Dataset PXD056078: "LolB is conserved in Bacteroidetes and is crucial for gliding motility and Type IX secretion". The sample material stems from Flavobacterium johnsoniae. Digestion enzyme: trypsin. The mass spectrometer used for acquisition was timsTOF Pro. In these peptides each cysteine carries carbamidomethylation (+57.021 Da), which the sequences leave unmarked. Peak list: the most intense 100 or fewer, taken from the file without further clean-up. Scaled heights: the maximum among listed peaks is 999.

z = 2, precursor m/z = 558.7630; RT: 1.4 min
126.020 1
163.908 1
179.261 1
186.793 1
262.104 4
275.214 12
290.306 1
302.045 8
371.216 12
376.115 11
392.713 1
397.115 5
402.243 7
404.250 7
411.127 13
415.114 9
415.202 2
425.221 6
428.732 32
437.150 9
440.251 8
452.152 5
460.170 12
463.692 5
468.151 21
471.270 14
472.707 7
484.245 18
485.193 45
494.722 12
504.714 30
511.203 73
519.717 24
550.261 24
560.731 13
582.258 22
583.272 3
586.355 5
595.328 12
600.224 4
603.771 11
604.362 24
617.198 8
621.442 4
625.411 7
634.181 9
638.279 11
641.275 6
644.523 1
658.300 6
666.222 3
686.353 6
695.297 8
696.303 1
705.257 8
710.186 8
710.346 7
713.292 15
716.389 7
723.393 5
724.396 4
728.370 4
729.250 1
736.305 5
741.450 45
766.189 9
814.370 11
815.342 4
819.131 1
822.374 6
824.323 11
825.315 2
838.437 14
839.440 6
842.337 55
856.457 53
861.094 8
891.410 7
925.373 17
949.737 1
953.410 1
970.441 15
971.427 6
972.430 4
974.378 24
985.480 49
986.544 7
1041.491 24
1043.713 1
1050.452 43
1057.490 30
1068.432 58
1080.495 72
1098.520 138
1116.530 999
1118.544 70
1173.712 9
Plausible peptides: {"MEDHSLEKK": "probable"}
PTMs: none
Formula: C46H77N13O17S
Monoisotopic mass: 1115.5281 Da
Intensity explained: 55%
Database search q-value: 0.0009
Ion assignments: y6 2+ at 371.216, b3 at 376.115, y3 at 404.250, y7 2+ at 428.732, y8-H2O 2+ at 484.245, prec-NH3 2+ at 550.261, y5-H2O at 586.355, y5 at 604.362, b6 at 713.292, b7-H2O at 824.323, y7-H2O at 838.437, y7-H2O 13C at 839.440, b7 at 842.337, y7 at 856.457, b8-NH3 at 953.410, b8 at 970.441, y8 at 985.480, prec at 1116.530